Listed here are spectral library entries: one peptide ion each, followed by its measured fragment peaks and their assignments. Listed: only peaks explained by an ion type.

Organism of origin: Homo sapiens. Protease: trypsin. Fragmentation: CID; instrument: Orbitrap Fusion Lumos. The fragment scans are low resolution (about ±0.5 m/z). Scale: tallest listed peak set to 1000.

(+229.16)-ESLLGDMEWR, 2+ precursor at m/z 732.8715
- 331.30 ... 37 [a1]
- 344.19 ... 64 [y2-NH3]
- 359.28 ... 93 [b1]
- 361.20 ... 598 [y2]
- 446.30 ... 84 [b2]
- 531.42 ... 48 [a3]
- 559.38 ... 164 [b3]
- 621.34 ... 836 [y4]
- 672.50 ... 200 [b4]
- 723.94 ... 150 [p-H2O(2+)]
- 793.51 ... 149 [y6]
- 844.57 ... 1000 [b6]
- 845.61 ... 34 [b6 isotope]
- 906.51 ... 115 [y7]
- 975.58 ... 123 [b7]
- 1019.65 ... 68 [y8]
- 1076.61 ... 72 [a8]
- 1088.57 ... 36 [y9-H2O]
- 1104.66 ... 939 [b8]
- 1106.61 ... 214 [y9]
- 1290.71 ... 90 [b9]
How sure: secure

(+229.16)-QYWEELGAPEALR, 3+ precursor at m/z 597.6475
- 293.37 ... 128 [y5(2+)]
- 414.06 ... 54 [y8(2+)]
- 419.03 ... 85 [b4(2+)]
- 483.19 ... 159 [b5(2+)]
- 540.12 ... 731 [b6(2+)]
- 568.68 ... 1000 [b7(2+)]
- 585.36 ... 725 [y5]
- 604.11 ... 70 [b8(2+)]
- 656.40 ... 103 [y6]
- 707.38 ... 66 [b3]
- 708.54 ... 91 [y12-H2O(2+) or b10-NH3(2+)]
- 713.47 ... 569 [y7]
- 836.47 ... 56 [b4]
- 965.52 ... 237 [b5]
How sure: secure

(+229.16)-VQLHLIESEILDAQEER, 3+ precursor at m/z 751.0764
- 354.37 ... 264 [b4(2+)]
- 411.07 ... 300 [b5(2+)]
- 467.58 ... 233 [b6(2+)]
- 532.08 ... 394 [b7(2+)]
- 561.32 ... 110 [y4]
- 566.71 ... 94 [b8-H2O(2+)]
- 570.41 ... 99 [b3]
- 575.71 ... 180 [b8(2+)]
- 631.22 ... 498 [b9-H2O(2+)]
- 640.21 ... 1000 [b9(2+)]
- 696.80 ... 939 [b10(2+)]
- 707.55 ... 127 [b4]
- 730.35 ... 148 [y6-NH3]
- 810.92 ... 441 [b12(2+)]
- 860.51 ... 387 [y7]
- 861.47 ... 247 [y7 isotope]
- 973.57 ... 210 [y8]
- 974.77 ... 302 [b15(2+)]
- 1039.45 ... 103 [b16(2+)]
- 1189.67 ... 93 [y10]
- 1318.68 ... 79 [y11]
How sure: secure

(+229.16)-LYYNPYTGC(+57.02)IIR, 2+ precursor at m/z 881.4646
- 315.28 ... 138 [a1]
- 343.29 ... 365 [b1]
- 506.44 ... 476 [b2]
- 669.41 ... 435 [b3]
- 755.59 ... 187 [a4]
- 783.49 ... 862 [b4]
- 863.51 ... 291 [b5-NH3]
- 872.77 ... 320 [p-H2O(2+)]
- 979.58 ... 1000 [y8]
- 1043.62 ... 177 [b6]
- 1076.65 ... 129 [y9-NH3]
- 1093.63 ... 672 [y9]
- 1144.67 ... 169 [b7]
- 1256.68 ... 797 [y10]
- 1419.73 ... 972 [y11]
- 1474.79 ... 159 [b10]
- 1587.81 ... 171 [b11]
How sure: secure